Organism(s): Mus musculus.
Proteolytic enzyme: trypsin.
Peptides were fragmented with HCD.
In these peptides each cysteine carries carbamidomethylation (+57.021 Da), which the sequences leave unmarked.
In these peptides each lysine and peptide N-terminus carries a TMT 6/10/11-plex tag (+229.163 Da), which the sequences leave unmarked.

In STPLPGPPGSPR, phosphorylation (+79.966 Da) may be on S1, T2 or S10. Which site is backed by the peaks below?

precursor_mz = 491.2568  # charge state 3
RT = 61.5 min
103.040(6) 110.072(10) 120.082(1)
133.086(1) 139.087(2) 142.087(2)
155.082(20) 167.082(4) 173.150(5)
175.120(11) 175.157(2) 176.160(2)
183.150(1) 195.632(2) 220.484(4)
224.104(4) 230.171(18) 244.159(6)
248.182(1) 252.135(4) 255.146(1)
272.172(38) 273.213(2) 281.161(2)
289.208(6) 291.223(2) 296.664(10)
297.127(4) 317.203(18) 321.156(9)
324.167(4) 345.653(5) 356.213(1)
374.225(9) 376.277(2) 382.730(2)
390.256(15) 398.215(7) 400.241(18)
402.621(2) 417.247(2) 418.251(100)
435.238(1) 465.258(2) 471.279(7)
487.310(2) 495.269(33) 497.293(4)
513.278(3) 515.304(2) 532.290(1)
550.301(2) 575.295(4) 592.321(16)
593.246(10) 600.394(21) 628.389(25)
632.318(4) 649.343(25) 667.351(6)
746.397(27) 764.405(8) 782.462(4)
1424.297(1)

It sits on S10: STPLPGPPGS[Phospho]PR. The observation of b2 at 418.251, y5 at 593.246 and b4 at 628.389 is consistent with S10 and inconsistent with T2. With the modification on S10 there is a fit to b1 at 317.203, b2 at 418.251 and b4 at 628.389; with it on S1 there is not.

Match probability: 99%
Fragment matches: 155.08 = int(PG), 175.12 = y1, 230.17 = whole tag, 252.14 = int(PGP), 255.15 = y2-NH3, 272.17 = y2, 289.21 = a1, 296.66 = y6-H3PO4 2+, 297.13 = y5 2+, 317.20 = b1, 345.65 = y6 2+, 390.26 = a2, 398.22 = y4-H3PO4, 400.24 = b2-H2O, 418.25 = b2, 487.31 = a3, 495.27 = y5-H3PO4, 497.29 = b3-H2O, 515.30 = b3, 592.32 = y6-H3PO4, 593.25 = y5, 600.39 = a4, 628.39 = b4, 649.34 = y7-H3PO4, 746.40 = y8-H3PO4, 782.46 = b6